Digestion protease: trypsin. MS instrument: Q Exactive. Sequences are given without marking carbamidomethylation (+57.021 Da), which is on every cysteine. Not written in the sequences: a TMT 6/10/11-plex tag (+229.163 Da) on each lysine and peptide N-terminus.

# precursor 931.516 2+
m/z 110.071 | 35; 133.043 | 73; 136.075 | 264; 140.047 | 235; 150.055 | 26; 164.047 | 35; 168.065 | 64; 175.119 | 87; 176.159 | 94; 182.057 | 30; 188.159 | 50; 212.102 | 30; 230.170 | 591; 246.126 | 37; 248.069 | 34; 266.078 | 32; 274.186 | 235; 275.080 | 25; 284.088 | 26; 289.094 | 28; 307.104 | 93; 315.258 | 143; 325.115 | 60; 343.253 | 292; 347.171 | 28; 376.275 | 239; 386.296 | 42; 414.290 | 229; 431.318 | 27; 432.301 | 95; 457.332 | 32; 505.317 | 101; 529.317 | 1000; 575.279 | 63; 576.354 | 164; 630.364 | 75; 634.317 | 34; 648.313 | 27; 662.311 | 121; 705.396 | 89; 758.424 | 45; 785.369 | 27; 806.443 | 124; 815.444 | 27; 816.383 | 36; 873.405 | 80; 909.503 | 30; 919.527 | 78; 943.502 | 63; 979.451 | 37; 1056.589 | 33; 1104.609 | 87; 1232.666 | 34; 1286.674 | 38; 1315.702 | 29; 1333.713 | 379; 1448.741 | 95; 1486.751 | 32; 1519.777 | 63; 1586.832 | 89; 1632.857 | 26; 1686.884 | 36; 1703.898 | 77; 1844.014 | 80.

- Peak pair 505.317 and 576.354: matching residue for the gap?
  A difference of 71.037 is observed; it matches alanine (A), residue mass 71.037.

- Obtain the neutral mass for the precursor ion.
  1861.017 Da, calculated as (m/z − 1.00728) × 2.

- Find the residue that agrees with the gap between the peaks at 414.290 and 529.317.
  The peaks are 115.027 apart, matching aspartate (D) with residue mass 115.027.

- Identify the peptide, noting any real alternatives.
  {"LADTQGQLTEAEK": 0.99}

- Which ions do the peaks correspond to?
  m/z 230.170: cleaved tag
m/z 315.258: a1
m/z 343.253: b1
m/z 376.275: y1
m/z 386.296: a2
m/z 414.290: b2
m/z 505.317: y2
m/z 529.317: b3
m/z 576.354: y3
m/z 630.364: b4
m/z 705.396: y4
m/z 758.424: b5
m/z 806.443: y5
m/z 815.444: b6
m/z 919.527: y6
m/z 943.502: b7
m/z 1056.589: b8
m/z 1104.609: y8
m/z 1232.666: y9
m/z 1286.674: b10
m/z 1315.702: y10-H2O
m/z 1333.713: y10
m/z 1448.741: y11
m/z 1486.751: b12
m/z 1519.777: y12

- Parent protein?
  Tropomyosin (NEMVEDRAFT_v1g237239, Q6S5G5), residues 64 to 76.